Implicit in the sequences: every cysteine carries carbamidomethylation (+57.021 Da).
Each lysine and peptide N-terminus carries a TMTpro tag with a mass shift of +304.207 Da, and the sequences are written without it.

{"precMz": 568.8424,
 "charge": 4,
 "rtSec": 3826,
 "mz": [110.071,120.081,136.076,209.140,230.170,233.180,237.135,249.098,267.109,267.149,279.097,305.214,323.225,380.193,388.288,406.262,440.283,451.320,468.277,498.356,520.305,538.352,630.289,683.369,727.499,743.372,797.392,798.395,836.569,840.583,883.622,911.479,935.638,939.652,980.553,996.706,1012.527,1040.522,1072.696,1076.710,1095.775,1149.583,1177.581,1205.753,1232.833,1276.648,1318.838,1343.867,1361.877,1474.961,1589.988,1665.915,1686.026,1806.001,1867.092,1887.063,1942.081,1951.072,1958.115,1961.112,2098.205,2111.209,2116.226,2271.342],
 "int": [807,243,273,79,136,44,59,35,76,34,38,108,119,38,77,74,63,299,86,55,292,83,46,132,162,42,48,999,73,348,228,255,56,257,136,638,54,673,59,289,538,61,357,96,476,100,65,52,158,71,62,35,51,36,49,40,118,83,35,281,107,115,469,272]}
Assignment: TNYDIEHVIKK
Confidence in the match: secure, 99%
Alternative assignments: none in contention
Modified residues: only the fixed ones | Molecular formula: C85[13C]21H173N19[15N]6O28 | Matched intensity: 62% | Bonds covered: 10 of 10 | Neutral mass: 2271.340 Da | Order taken from the database: none
Peak identities:
798.40	b4
110.07	imm. H
1040.52	b6
996.71	y3
1095.78	y4
1232.83	y5
1177.58	b7
451.32	y1
520.31	b2
136.08	imm. Y
911.48	b5
883.62	y2
1361.88	y6
683.37	b3
305.21	intact tag
1276.65	b8
209.14	int(HV-CO)
267.11	int(EH)
406.26	b1
1474.96	y7
1589.99	y8
1149.58	a7
237.14	int(HV)
1012.53	a6
1343.87	y6-H2O
1867.09	y10
380.19	int(IEH)
279.10	int(YD)
249.10	int(EH-H2O)

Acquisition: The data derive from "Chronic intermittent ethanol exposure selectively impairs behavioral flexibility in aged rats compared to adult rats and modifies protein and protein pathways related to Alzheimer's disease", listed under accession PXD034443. Material from Rattus norvegicus was analysed. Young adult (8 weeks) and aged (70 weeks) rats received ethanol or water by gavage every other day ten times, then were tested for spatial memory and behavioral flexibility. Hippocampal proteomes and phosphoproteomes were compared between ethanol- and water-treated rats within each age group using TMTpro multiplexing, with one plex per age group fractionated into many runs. Recorded for this sample: material: hippocampus; time: young adult (8 weeks old at start); tmt mix: ethanol gavage and water gavage rats; fraction: 7. Digest: trypsin. The mass spectrometer used for acquisition was Q Exactive HF.